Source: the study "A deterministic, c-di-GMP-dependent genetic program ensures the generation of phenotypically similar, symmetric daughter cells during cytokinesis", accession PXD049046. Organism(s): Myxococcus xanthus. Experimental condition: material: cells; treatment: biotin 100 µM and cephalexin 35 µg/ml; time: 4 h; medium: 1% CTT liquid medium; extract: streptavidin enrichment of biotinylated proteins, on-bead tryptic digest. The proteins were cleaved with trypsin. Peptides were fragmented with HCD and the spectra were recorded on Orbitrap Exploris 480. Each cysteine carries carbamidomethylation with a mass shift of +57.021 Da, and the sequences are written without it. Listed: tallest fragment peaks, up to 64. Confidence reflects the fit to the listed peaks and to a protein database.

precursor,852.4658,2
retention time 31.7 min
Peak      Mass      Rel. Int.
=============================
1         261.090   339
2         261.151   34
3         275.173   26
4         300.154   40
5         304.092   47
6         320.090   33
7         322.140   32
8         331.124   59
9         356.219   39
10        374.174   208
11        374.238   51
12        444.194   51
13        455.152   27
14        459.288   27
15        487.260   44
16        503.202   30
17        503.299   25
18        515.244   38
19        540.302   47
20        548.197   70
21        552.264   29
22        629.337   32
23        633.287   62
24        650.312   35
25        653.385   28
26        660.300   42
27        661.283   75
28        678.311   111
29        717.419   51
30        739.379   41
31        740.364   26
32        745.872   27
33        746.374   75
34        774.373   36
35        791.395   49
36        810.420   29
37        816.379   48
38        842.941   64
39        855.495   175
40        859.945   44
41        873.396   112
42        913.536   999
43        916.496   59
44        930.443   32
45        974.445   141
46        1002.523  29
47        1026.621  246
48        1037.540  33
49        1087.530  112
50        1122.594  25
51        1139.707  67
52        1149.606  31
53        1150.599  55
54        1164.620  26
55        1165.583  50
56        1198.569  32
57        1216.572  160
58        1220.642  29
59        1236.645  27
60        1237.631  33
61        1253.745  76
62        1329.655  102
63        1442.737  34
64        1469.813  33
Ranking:
1. YASENLIPVTLELGGK [99%]
Mods: none
Mass error: +1.7 ppm
Intensity explained: 45%
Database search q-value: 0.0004
Peptide ends: one end was not made by the enzyme
Order not shown by the fragments: Y1-A2, P8-V9, T10-E12, L13-K16
Matched peaks:
913.536 → y(9)
1026.621 → y(10)
678.311 → b(6)
1253.745 → y(12)
661.283 → b(6)-NH3
548.197 → b(5)-NH3
1139.707 → y(11)
331.124 → internal-SEN
717.419 → y(7)
374.238 → y(4)
791.395 → b(7)
540.302 → internal-PVTLE
660.300 → b(6)-H2O
300.154 → internal-ELG
356.219 → internal-LEL
774.373 → b(7)-NH3
650.312 → a(6)
1469.813 → y(14)
322.140 → b(3)
653.385 → internal-PVTLEL